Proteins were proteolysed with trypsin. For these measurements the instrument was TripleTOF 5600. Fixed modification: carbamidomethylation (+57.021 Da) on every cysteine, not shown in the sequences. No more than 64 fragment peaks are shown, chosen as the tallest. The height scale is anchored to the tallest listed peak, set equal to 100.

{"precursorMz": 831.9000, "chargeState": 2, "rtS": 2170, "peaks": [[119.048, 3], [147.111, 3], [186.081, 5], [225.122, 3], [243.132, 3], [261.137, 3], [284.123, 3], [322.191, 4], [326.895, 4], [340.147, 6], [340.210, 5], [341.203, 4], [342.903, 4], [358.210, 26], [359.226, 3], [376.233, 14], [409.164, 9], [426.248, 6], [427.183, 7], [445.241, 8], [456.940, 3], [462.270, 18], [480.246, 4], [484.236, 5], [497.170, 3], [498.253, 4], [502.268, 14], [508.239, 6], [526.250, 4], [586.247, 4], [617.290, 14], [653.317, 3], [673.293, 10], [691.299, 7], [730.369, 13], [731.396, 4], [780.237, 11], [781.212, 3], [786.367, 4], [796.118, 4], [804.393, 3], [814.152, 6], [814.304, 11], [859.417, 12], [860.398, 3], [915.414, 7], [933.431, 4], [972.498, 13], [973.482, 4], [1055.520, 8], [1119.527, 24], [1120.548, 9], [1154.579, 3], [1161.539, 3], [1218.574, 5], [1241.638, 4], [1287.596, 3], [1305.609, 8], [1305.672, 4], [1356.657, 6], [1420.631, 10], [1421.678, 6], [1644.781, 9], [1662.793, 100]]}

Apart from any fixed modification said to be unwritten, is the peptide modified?
Yes, namely oxidation on M6.

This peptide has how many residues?
The peptide has 15 residues.

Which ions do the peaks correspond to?
mz,ion
147.111,y1
358.210,y3
445.241,y4
502.268,y5
617.290,y6
730.369,y7
859.417,y8
972.498,y9
1119.527,y10
653.317,y12(2+)
243.132,b2
691.299,b6
804.393,b7
933.431,b8
1161.539,b10
1218.574,b11
1305.609,b12
1241.638,y12-CH4SO
225.122,b2-H2O
340.147,b3-H2O
427.183,b4-H2O
526.250,b5-H2O
673.293,b6-H2O
786.367,b7-H2O
915.414,b8-H2O
1287.596,b12-H2O
1662.793,parent

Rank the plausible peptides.
EIDSVM[Oxidation]LELDGSPNK
Assignment confidence: almost certain, 99%